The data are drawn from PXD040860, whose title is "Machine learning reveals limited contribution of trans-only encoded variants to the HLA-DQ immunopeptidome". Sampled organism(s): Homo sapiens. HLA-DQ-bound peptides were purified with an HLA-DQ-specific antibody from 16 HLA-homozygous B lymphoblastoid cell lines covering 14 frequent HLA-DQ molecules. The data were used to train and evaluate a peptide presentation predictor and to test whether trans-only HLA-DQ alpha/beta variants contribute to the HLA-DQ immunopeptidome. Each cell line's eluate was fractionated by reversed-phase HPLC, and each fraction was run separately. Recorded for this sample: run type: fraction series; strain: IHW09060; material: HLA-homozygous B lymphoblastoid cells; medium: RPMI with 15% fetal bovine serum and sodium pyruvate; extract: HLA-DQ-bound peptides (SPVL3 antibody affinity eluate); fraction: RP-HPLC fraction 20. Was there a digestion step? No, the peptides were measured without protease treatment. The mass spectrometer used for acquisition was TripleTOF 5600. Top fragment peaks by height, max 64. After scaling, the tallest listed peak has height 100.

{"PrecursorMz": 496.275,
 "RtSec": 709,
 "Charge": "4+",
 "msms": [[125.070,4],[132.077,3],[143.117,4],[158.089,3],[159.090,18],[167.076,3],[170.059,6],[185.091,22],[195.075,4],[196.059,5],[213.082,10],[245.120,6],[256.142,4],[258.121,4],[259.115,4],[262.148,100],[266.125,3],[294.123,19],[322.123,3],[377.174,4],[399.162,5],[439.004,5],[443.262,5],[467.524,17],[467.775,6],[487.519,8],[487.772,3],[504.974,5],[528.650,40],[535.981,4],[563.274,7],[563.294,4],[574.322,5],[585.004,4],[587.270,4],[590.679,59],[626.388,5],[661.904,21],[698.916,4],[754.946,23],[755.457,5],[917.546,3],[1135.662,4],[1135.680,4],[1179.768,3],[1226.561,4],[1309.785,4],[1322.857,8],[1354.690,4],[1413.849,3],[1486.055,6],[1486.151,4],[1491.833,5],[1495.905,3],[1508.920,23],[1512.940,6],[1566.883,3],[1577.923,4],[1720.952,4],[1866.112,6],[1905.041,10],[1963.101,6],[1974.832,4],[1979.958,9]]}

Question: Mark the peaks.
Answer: 262.148 [y(2)+], 590.679 [y(15)+++], 528.650 [y(14)+++], 185.091 [a(2)+], 159.090 [Imm-W], 467.524 [y(16)++++], 213.082 [b(2)+], 563.274 [y(5)+], 1512.940 [y(13)+], 467.775 [y(16)++++ isotope], 245.120 [y(2)-NH3+], 504.974 [y(13)+++], 443.262 [y(15)++++], 574.322 [b(15)+++], 399.162 [b(3)+], 258.121 [internal WA], 1720.952 [b(15)+], 195.075 [b(2)-H2O+], 377.174 [y(3)+], 1309.785 [y(11)-NH3+], 535.981 [b(14)+++], 698.916 [y(12)-NH3++], 1495.905 [y(13)-NH3+], 1566.883 [y(14)-NH3+], 158.089 [y(1)-NH3+], 1413.849 [y(12)+], 917.546 [y(8)+]

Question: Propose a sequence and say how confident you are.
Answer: {"DPWAVSPRRKLISVDSR": "confident"}